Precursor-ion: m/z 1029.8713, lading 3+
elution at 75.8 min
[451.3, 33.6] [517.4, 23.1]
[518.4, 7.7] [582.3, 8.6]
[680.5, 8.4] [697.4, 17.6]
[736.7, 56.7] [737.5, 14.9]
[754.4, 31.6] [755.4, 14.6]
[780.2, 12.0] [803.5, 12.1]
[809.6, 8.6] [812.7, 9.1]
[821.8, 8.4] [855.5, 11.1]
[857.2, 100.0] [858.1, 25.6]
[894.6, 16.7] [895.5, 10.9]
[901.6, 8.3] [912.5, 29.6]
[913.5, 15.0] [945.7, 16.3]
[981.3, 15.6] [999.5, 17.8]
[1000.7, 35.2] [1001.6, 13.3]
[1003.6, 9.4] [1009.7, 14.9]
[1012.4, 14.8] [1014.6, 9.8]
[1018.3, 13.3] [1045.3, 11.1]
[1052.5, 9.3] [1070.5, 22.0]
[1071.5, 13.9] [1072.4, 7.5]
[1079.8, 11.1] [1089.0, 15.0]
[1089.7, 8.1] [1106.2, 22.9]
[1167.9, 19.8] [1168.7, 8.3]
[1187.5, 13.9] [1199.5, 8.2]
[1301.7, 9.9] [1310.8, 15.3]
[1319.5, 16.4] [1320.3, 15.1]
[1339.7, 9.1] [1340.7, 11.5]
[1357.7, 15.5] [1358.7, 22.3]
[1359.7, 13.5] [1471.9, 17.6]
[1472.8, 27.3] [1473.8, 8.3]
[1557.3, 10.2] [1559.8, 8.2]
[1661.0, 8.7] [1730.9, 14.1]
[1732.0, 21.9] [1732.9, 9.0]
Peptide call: [+304.2071]-VIPATDLSEQISTAGTEASGTGN[+0.9840]MK[+304.2071] - 0.98
Mods: a TMTpro tag on the N-terminus, deamidation on N23 and a TMTpro tag on K25
Elemental formula: C118[13C]14H221N29[15N]4O48S
Precursor error: -0.6 ppm
Bonds covered: 17 of 24
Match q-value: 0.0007
Protein: Glycogen phosphorylase, liver form (PYGL, P06737)
Organism: Homo sapiens
Neutral mass: 3086.592 Da
Residues whose order the peaks leave open: V1-I2, P3-D6, S8-Q10, T13-A14
What each peak is: 451.3 [y1], 517.4 [b2], 518.4 [b2 isotope], 582.3 [y2], 697.4 [y3], 736.7 [b11^2], 754.4 [y4], 755.4 [y4 isotope], 780.2 [b12^2], 855.5 [y5], 857.2 [b14-18^2], 894.6 [b15^2], 901.6 [b6], 912.5 [y6], 913.5 [y6 isotope], 999.5 [y7], 1000.7 [b17-18^2], 1009.7 [b17^2], 1014.6 [b7], 1045.3 [b18^2], 1070.5 [y8], 1071.5 [y8 isotope], 1167.9 [b21^2], 1199.5 [y9], 1339.7 [y11-18], 1340.7 [y11-17 or b10-18], 1357.7 [y11], 1358.7 [b10], 1359.7 [b10 isotope], 1471.9 [b11], 1730.9 [b14]

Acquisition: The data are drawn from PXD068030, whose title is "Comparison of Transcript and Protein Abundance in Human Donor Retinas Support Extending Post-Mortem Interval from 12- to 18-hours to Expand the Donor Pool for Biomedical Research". The material is from Homo sapiens. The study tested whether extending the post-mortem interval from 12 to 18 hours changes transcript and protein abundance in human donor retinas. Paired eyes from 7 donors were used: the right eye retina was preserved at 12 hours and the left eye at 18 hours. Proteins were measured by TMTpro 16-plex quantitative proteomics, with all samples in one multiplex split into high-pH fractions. The sample: material: retina (macular punch inferior to fovea); mixed in multiplex: post-mortem interval 12 h and 18 h, 7 donors; fraction: high pH fraction 26% acetonitrile. Proteins were digested with trypsin. MS/MS on Orbitrap Eclipse, fragmentation by CID. Fragments were measured at unit resolution, so match them within 0.5 m/z.